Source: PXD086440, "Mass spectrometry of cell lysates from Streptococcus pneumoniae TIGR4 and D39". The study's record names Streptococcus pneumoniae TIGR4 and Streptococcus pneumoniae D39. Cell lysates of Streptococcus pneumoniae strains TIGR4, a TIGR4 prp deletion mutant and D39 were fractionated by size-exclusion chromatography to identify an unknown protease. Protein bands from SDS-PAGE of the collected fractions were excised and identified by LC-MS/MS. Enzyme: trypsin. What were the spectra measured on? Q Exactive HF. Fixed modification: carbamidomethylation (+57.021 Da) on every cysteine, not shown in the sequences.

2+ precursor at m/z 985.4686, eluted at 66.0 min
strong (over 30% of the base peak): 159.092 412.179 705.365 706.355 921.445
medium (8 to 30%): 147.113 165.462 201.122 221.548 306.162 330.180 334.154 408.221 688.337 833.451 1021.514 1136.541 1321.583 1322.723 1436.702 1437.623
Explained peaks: y1 = 147.113, Imm-W = 159.092, b2 = 201.122, b3-H2O = 330.180, internal FW = 334.154, y3 = 408.221, internal PAEN = 412.179, y6-NH3 = 688.337, y6 = 705.365, y7 = 833.451, y9 = 1021.514, y10 = 1136.541
Putative peptide: LSFWDGQDTSKPAENFK, probability 90%
Calculated monoisotopic mass: 1968.9218 Da
Precursor error: +0.5 ppm
Intensity explained: 63%
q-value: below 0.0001
From protein: Oligopeptide-binding protein AliA (aliA, P35592)
Residues: 251-267
Organism: Streptococcus pneumoniae
Stretches of unproven order: L1-S2, F3-Q7, T9-S10, P12-E14, N15-F16